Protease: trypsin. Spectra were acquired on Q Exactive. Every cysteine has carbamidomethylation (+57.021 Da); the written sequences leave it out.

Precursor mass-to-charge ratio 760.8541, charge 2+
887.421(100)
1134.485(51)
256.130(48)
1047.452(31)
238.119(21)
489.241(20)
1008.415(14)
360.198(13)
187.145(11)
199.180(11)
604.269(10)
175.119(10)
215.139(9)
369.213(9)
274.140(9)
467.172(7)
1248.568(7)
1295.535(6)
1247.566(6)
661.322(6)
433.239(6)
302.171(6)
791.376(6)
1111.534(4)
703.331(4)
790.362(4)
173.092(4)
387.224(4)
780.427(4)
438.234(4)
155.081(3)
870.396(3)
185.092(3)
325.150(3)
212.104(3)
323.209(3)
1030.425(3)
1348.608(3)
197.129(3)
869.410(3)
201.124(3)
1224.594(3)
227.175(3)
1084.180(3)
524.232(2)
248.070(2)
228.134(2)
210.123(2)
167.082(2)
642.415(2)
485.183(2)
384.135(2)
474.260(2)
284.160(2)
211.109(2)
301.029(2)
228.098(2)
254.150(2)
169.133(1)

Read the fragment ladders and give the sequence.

Precursor m/z 760.8541 at 2+ works out to 1519.694 Da neutral mass.

y series (read from the C-terminus; start 19.018, water plus a proton):
y1 175.119: +156.101 = R
y3 360.198: +185.079 = maybe A + N, or G + Q; order not shown
y4 489.241: +129.043 = E
y5 604.269: +115.028 = D
y6 703.331: +99.062 = V
y7 790.362: +87.031 = S
y8 887.421: +97.059 = P
y9 1047.452: +160.031 = C(+57.02)
y10 1134.485: +87.033 = S
y11 1247.566: +113.081 = L/I
y12 1348.608: +101.042 = T
Between the last y ion and the whole peptide (MH+): 172.09 = maybe A + T; order not shown

Reading from the N-terminal end, the b series starts at a proton (1.007):
b2 173.092: +172.085 = maybe A + T; order not shown
b3 274.140: +101.048 = T
b4 387.224: +113.084 = L/I
b5 474.260: +87.036 = S

Sequence with mass gaps: (172.085 Da)TLSCPSVDE(185.079 Da)R. Read L as L or I.

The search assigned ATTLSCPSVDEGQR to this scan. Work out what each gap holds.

AT accounts for the 172.085 gap (calc. 172.085).
GQ accounts for the 185.079 gap (calc. 185.080).
Calculated mass 1519.694 Da; observed 1519.694 Da.

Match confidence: 0.99
Assignments: 887.421 y8, 1134.485 y10, 256.130 b3-H2O, 1047.452 y9, 489.241 y4, 360.198 y3, 187.145 TL-CO internal, 604.269 y5, 175.119 y1, 215.139 TL internal, 369.213 b4-H2O, 274.140 b3, 1248.568 y11+i, 1247.566 y11, 302.171 TLS internal, 703.331 y6, 790.362 y7, 173.092 b2, 387.224 b4, 155.081 b2-H2O, 870.396 y8-NH3, 185.092 PS internal, 1030.425 y9-NH3, 1348.608 y12, 197.129 TL-H2O internal, 869.410 y8-H2O, 201.124 LS internal, 524.232 y9(2+), 248.070 SC internal, 167.082 PS-H2O internal, 474.260 b5, 284.160 PSV internal